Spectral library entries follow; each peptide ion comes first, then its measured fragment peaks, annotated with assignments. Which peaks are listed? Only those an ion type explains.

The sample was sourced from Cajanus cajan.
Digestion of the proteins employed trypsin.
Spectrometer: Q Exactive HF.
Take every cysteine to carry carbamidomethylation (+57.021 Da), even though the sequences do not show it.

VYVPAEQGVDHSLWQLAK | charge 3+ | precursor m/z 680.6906
130.087 10 y1-NH3+
136.076 83 Imm-Y
141.102 11 internal-PA-CO
147.113 16 y1+
159.092 9 Imm-W
169.097 16 internal-PA
169.134 2 internal-VP-CO
197.129 5 internal-VP
200.140 2 y2-H2O+
218.150 13 y2+
235.144 100 a2+
258.109 2 internal-EQ
263.139 77 b2+
298.140 14 internal-PAE
315.145 5 internal-WQ
331.234 8 y3+
397.208 2 internal-VPAE
426.199 6 internal-PAEQ
441.283 2 y4-H2O+
442.265 4 y4-NH3+
459.293 6 y4+
627.337 2 y11++
645.372 10 y5+
682.858 4 y12-NH3++
746.883 5 y13-H2O++
755.885 4 y13++
756.385 5 y13++ M+1
758.456 7 y6+
791.407 7 y14++
830.926 2 y15-H2O++
839.931 25 y15++
845.489 10 y7+
889.468 2 y16++
982.546 12 y8+
1097.574 12 y9+
1196.646 2 y10+
1253.664 11 y11+
Confidence: 99%

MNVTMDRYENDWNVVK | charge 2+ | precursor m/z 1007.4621
130.086 17 y1-NH3+
136.076 2 Imm-Y
147.113 29 y1+
159.092 47 Imm-W
186.124 8 internal-NV-CO
214.119 9 internal-NV
218.096 2 a2+
228.171 6 y2-H2O+
229.064 8 b2-NH3+
230.077 2 internal-ND
246.091 51 b2+
246.181 36 y2+
297.155 2 internal-NVT-H2O
301.129 13 internal-WN
302.114 2 internal-DW
313.186 2 internal-NVV
315.165 2 internal-NVT
345.159 17 b3+
345.249 14 y3+
400.197 7 internal-WNV
416.156 3 internal-NDW
428.197 6 b4-H2O+
442.266 2 y4-NH3+
446.206 9 b4+
459.292 10 y4+
645.371 19 y5+
661.829 3 y10++
676.767 2 b11-NH3++
685.281 11 b11++
769.809 2 b12-NH3++
770.313 3 b12-NH3++ M+1
778.321 5 b12++
826.827 8 b13-NH3++
835.336 10 b13++
848.377 8 b7+
884.874 6 b14++
998.953 3 p-NH3++
1011.436 6 b8+
1112.488 3 a9+
1123.462 2 b9-NH3+
1140.481 15 b9+
1254.524 10 b10+
1322.643 2 y10+
1352.527 8 b11-NH3+
1369.549 100 b11+
1555.631 16 b12+
1641.671 7 a13+
1669.671 33 b13+
1740.745 25 a14+
1768.741 14 b14+
1839.806 6 a15+
1867.799 8 b15+
Confidence: 99%

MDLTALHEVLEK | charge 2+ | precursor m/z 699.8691
130.086 43 y1-NH3+
147.113 47 y1+
197.128 9 internal-LT-H2O
215.139 13 internal-LT
219.080 23 a2+
247.074 100 b2+
251.150 8 internal-LH
258.145 33 y2-H2O+
267.108 25 internal-HE
268.165 9 internal-LTA-H2O
276.155 28 y2+
286.176 7 internal-LTA
348.166 8 internal-HEV-H2O
360.159 30 b3+
366.178 12 internal-HEV
377.710 7 y6++
380.193 13 internal-LHE
389.239 24 y3+
451.229 29 internal-ALHE
461.209 8 b4+
479.262 26 internal-LHEV
488.307 29 y4+
504.245 7 a5+
514.234 21 b5-H2O+
520.293 23 y9++
532.242 9 b5+
576.836 14 y10++
617.350 28 y5+
634.351 8 y11++
754.409 87 y6+
782.383 8 b7+
867.493 48 y7+
911.426 24 b8+
938.529 51 y8+
1010.498 39 b9+
1039.577 61 y9+
1152.657 10 y10+
1267.689 13 y11+
Confidence: 99%